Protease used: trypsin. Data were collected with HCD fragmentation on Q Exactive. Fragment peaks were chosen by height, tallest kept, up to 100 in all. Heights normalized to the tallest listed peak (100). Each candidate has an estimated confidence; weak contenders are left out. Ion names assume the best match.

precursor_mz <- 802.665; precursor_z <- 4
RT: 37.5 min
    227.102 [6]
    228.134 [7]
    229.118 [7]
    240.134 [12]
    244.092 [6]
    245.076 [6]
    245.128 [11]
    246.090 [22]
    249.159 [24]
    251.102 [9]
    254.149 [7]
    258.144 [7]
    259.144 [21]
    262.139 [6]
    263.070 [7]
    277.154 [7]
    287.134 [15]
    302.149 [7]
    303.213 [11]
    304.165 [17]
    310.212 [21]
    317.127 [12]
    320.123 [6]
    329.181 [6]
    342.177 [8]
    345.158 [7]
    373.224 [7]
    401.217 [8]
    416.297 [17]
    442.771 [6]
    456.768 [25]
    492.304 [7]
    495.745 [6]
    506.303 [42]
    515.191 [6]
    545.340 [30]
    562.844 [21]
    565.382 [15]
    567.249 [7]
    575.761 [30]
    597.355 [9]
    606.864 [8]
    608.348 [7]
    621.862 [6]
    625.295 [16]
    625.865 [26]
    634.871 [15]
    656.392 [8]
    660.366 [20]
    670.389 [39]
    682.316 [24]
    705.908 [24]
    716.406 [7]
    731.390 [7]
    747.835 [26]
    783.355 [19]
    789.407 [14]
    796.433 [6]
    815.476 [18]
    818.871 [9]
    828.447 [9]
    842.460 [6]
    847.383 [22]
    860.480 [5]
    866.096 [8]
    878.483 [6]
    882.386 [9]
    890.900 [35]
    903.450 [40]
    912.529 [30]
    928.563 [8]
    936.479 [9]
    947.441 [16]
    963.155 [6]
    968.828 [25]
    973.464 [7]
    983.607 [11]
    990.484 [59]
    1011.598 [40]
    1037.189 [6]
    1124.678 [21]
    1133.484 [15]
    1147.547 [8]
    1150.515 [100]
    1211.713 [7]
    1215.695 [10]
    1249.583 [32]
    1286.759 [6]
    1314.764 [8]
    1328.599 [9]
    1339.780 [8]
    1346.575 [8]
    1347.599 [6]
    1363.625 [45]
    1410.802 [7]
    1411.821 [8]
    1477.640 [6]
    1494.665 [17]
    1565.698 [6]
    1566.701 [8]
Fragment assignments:
  1150.515 y9
  990.484 y8
  1363.625 y11
  903.450 y7
  890.900 y16²⁺
  1249.583 y10
  575.761 y9²⁺
  545.340 y4
  747.835 y12²⁺
  968.828 y26³⁺
  705.908 b13-NH3²⁺
  682.316 y11²⁺
  246.090 int. MN
  847.383 y15²⁺
  310.212 int. PVL
  660.366 y5
  783.355 y13²⁺
  1494.665 y12
  416.297 y3
  304.165 b3
  947.441 y17²⁺
  625.295 y10²⁺
  287.134 int. SGAA
  565.382 int. PVLVR
  1133.484 y9-NH3
  789.407 y6
  240.134 int. LSG-H2O
  317.127 int. AMN
  303.213 y2
  245.128 int. FP
  1215.695 b11
  882.386 y16-NH3²⁺
  936.479 y25³⁺
  251.102 int. SY
  818.871 y14²⁺
  401.217 b4
  1314.764 b12
  1566.701 y13+i
  345.158 int. MNV
  302.149 int. GFP
  608.348 b11²⁺
  1410.802 b13-NH3
  258.144 int. LSG
  567.249 y9-NH3²⁺
  973.464 y8-NH3
  373.224 a4
  495.745 y8²⁺
  1565.698 y13
  244.092 int. NE
  329.181 int. LSGA
  245.076 int. ED
  1286.759 a12
  1477.640 y12-NH3
Matches:
1. VGFPVLVRPSYVLSGAAMNVC[+57.0215]SNEDELKR - 0.99
Molecular formula: C140H227N39O43S2; Matched intensity: 62%; Cleavages seen: 19 of 28